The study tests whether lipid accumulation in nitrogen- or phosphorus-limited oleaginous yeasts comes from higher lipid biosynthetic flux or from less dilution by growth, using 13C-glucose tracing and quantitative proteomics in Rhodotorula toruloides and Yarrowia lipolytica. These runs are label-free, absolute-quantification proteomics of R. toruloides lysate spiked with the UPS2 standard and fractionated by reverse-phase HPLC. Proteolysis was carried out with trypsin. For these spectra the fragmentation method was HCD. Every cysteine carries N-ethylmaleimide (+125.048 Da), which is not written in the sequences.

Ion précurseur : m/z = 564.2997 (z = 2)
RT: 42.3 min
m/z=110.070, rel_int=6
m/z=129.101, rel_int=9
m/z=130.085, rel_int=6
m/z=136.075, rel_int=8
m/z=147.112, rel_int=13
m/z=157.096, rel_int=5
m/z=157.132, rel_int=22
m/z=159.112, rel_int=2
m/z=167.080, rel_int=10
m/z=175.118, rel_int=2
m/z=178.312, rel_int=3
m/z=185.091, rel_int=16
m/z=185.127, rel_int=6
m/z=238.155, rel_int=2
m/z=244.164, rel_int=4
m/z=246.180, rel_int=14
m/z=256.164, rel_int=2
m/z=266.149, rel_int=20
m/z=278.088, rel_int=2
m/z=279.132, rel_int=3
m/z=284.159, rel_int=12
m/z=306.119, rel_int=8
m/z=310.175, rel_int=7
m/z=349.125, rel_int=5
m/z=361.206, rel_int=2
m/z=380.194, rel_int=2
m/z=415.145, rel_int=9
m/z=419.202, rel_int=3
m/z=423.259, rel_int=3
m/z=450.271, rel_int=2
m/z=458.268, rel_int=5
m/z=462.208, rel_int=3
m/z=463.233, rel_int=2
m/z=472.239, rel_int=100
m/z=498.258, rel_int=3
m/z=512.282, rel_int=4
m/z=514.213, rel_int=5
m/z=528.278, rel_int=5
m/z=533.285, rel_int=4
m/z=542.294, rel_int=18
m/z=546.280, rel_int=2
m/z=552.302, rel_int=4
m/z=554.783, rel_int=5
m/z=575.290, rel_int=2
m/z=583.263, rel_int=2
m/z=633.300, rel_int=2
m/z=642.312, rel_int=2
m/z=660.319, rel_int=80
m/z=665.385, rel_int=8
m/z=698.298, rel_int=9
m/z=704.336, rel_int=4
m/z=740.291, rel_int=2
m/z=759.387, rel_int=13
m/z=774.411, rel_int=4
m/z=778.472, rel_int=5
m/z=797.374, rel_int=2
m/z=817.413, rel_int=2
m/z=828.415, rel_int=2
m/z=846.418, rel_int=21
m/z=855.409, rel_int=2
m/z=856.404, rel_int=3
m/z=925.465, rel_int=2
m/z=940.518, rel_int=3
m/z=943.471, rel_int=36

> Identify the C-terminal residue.
It is lysine (K).

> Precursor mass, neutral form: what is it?
It comes to 1126.585 Da, via (m/z − 1.00728) × 2.

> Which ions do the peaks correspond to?
y1 at 147.11, y2 at 246.18, y3 at 361.21, y6 at 660.32, y7 at 759.39, y7²⁺ at 380.19, y8 at 846.42, y9 at 943.47, y9²⁺ at 472.24, b2 at 185.13, y1-H2O at 129.10, y1-NH3 at 130.09, y6-H2O at 642.31, y8-H2O at 828.42, y9-H2O at 925.47, y9-H2O²⁺ at 463.23, b5-H2O at 450.27, a2 at 157.13, internal PS-CO at 157.10, internal PS-H2O at 167.08, internal PS at 185.09, internal PSV-H2O at 266.15, internal PSV at 284.16, internal PSDD at 415.15, internal PSDDV at 514.21

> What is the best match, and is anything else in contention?
ALPSVPSDDVK
Confidence: almost certain
Other possibilities: n/a